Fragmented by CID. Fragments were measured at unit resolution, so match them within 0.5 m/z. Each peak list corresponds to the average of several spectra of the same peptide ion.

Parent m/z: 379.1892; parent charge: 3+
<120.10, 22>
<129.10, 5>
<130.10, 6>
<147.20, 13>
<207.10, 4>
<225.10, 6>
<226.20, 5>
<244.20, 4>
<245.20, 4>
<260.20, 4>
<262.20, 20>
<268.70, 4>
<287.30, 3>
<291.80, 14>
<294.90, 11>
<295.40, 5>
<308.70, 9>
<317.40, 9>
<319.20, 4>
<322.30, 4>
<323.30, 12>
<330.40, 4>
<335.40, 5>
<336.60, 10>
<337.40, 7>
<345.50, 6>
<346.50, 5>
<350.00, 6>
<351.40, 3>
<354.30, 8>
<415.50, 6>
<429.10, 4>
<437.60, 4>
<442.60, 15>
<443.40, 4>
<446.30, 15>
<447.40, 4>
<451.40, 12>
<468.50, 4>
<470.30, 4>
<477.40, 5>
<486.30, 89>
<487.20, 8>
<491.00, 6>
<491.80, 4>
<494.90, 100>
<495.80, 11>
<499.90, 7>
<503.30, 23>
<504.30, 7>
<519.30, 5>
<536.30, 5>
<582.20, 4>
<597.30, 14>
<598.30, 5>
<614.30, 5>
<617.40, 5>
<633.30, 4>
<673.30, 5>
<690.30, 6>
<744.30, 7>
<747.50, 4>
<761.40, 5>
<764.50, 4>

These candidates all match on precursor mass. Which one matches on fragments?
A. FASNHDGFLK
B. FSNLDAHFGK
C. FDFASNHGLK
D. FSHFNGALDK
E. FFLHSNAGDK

D. The counts of b and y ions that match are 5 for A, 6 for B, 5 for C, 17 for D and 7 for E.

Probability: 0.99
Assigned peaks:
mz,ion
147.20,y1
262.20,y2
446.30,y4
503.30,y5
617.40,y6
764.50,y7
451.40,y8 2+
494.90,y9 2+
519.30,b4
633.30,b5
317.40,b5 2+
690.30,b6
761.40,b7
336.60,b6-H2O 2+
120.10,imm F
447.40,y4 13C
504.30,y5 13C